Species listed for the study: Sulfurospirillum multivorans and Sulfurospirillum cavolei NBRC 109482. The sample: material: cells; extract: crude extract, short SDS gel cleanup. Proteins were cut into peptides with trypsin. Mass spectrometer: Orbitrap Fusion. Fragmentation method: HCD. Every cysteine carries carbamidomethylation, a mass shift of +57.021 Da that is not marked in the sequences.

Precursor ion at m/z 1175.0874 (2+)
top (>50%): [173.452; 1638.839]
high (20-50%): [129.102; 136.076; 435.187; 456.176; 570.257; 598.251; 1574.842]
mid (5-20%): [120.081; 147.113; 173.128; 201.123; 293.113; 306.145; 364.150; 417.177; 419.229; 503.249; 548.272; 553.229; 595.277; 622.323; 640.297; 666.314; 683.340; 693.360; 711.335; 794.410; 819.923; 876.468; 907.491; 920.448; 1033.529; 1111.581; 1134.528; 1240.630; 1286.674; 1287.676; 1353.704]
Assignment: AAYEYLPTSIEGFLTASM[Oxidation]LQK
Match probability: 99%
Elemental formula: C107H165N23O34S | Precursor error: -0.3 ppm | Bond coverage: 12 of 20 | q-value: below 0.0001 | Source protein: Demethylmenaquinone methyltransferase (ubiE, A0AA86AJL5) | Precursor neutral mass: 2348.160 Da | Order not shown by the fragments: A1-Y3, P7-S9, G12-F13, S17-Q20
Fragment assignments:
147.113: y1
622.323: y5
693.360: y6
794.410: y7
907.491: y8
1111.581: y10
1240.630: y11
1353.704: y12
1638.839: y15
819.923: y15(2+)
876.468: y16(2+)
306.145: b3
435.187: b4
598.251: b5
711.335: b6
129.102: y1-18
1574.842: y15-64
417.177: b4-18
570.257: a5
683.340: a6
173.128: internal-SI-28
201.123: internal-SI
293.113: internal-YE
364.150: internal-AYE
419.229: internal-GFLT
456.176: internal-YEY
503.249: internal-EYLP
120.081: Imm-F
136.076: Imm-Y